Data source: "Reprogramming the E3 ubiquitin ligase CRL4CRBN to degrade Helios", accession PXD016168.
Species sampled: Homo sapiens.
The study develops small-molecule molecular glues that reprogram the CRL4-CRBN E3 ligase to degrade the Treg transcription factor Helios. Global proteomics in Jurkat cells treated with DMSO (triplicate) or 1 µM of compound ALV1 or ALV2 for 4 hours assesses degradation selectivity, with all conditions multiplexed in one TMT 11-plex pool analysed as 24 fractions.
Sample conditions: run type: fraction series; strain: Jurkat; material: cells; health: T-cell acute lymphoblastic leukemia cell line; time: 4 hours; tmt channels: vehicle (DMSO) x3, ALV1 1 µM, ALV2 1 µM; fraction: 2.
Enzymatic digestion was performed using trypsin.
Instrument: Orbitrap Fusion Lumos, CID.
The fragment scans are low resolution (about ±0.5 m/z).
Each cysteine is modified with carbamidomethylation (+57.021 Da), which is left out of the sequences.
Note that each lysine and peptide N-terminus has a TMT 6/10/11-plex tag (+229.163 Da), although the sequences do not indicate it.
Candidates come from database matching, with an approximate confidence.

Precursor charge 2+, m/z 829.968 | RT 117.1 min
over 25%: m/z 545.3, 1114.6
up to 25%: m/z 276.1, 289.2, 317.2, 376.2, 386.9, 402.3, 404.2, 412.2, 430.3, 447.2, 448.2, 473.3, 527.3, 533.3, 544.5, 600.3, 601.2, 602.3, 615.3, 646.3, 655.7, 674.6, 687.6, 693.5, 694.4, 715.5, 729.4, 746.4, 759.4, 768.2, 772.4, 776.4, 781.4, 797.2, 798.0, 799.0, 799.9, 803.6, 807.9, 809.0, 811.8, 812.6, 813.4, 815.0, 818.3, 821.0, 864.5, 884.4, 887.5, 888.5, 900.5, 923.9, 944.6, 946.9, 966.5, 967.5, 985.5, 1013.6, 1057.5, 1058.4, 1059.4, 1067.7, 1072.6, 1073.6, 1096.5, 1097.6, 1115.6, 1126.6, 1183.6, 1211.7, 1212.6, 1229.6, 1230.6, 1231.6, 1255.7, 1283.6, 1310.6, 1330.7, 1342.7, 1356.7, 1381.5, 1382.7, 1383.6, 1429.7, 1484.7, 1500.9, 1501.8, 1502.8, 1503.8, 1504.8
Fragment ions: 404.2: y3 +TQR | 646.3: y5 +LE | 944.6: y8 +GQI | 1057.5: y9 +L | 1114.6: y10 +G | 1229.6: y11 +N[Deamidated] | 1342.7: y12 +I | 317.2: b1 +S | 430.3: b2 +I | 545.3: b3 +N[Deamidated] | 602.3: b4 +G | 715.5: b5 +L | 772.4: b6 +G | 900.5: b7 +Q | 1013.6: b8 +I | 1126.6: b9 +L | 1255.7: b10 +E | 1484.7: b12 +TQ | 1097.6: y10-NH3 | 1211.7: y11-H2O | 402.3: a2 | 821.0: precursor-H2O^2+ | 1058.4: y9 M+1 | 1115.6: y10 M+1 | 1230.6: y11 M+1
Candidates:
  SIN[Deamidated]GLGQILETQR | 98%
Modifications: deamidation on N3; Calculated monoisotopic mass: 1657.9202 Da; Intensity explained: 69%; Measured neutral mass: 1657.921 Da